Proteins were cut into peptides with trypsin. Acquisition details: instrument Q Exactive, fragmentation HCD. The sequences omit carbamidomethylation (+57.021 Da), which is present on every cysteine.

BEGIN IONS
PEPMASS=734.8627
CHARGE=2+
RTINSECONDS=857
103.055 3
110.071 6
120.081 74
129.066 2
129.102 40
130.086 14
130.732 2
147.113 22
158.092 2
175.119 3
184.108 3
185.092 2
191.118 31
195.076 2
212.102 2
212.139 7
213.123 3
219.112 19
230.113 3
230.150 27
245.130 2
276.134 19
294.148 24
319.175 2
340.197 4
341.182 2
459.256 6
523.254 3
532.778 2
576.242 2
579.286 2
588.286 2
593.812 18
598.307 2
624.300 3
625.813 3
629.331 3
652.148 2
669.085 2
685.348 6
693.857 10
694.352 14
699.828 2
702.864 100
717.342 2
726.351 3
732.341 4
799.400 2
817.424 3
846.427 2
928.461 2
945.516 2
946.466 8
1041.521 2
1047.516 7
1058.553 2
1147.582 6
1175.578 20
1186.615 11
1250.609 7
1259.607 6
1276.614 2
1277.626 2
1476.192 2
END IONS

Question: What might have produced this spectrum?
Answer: FAGANDRLTTQM[Oxidation]K
Estimated confidence: 0.99

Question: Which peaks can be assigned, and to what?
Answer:
- 120.081: F immonium
- 129.066: internal AG
- 129.102: y(1)-H2O
- 130.086: y(1)-NH3
- 147.113: y(1)
- 191.118: a(2)
- 212.102: internal TQ-H2O
- 219.112: b(2)
- 230.113: internal TQ
- 230.150: y(2)-CH4SO
- 276.134: b(3)
- 294.148: y(2)
- 459.256: y(4)-CH4SO
- 523.254: y(4)
- 576.242: b(6)
- 579.286: b(11)-H2O 2+
- 588.286: b(11) 2+
- 593.812: y(11)-CH4SO 2+
- 624.300: y(5)
- 625.813: y(11) 2+
- 702.864: p-CH4SO 2+
- 726.351: p-NH3 2+
- 732.341: b(7)
- 928.461: b(9)-H2O
- 946.466: b(9)
- 1047.516: b(10)
- 1058.553: y(9)-CH4SO
- 1147.582: a(11)
- 1175.578: b(11)
- 1186.615: y(11)-CH4SO
- 1250.609: y(11)

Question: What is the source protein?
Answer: Carbamoyl phosphate synthase large chain (carB, B6END0), residues 367 to 379.

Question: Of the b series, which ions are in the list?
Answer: b2, b3, b6, b7, b9, b10 and b11.

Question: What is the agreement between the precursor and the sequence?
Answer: Compared with the calculated m/z (734.8643), the error amounts to -2.2 ppm.

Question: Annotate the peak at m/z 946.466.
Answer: The peak at m/z 946.466 comes from b(9), that is, the first 9 residues (FAGANDRLT), charge 1+.